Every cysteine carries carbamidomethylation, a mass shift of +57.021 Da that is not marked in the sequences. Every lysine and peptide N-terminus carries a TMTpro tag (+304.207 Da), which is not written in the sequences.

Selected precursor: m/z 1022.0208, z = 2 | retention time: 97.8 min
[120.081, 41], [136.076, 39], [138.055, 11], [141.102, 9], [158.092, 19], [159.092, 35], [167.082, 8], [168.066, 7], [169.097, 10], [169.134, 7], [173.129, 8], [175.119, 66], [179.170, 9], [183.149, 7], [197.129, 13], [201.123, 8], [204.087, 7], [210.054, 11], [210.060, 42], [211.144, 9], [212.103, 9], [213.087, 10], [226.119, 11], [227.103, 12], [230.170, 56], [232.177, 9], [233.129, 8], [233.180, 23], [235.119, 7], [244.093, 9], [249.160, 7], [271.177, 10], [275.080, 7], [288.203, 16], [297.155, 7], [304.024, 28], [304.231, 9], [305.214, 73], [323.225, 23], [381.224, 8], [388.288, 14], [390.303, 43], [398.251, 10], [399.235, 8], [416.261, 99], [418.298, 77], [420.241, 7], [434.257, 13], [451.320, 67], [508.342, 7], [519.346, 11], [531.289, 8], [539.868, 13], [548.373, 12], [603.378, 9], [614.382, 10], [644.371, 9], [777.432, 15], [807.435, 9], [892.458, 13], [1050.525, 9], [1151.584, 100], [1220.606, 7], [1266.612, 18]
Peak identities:
| m/z | ion |
|---|---|
| 136.08 | Imm-Y |
| 158.09 | y1-NH3 |
| 159.09 | Imm-W |
| 175.12 | y1 |
| 244.09 | internal DQ |
| 271.18 | y2-NH3 |
| 288.20 | y2 |
| 305.21 | whole tag |
| 390.30 | a1 |
| 398.25 | y3-H2O |
| 399.24 | y3-NH3 |
| 416.26 | y3 |
| 418.30 | b1 |
| 519.35 | b2 |
| 531.29 | y4 |
| 644.37 | y5 |
| 777.43 | b4 |
| 807.44 | y6 |
| 892.46 | b5 |
| 1050.53 | b7 |
| 1151.58 | y9 |
| 1266.61 | y10 |
Match: LTEEN[Deamidated]GTWYLDQIR, 99%
Intensity explained: 54%
Bonds covered: 11 of 13
Precursor neutral mass: 2042.027 Da
Residues whose order the peaks leave open: G6-T7

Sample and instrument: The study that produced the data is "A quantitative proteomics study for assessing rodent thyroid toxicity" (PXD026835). Sample: Rattus norvegicus. Recorded for this sample: strain: Wistar (RjHan:WI), male; material: liver; fraction: 2. The protease used was trypsin. Which instrument and fragmentation? Q Exactive HF and HCD.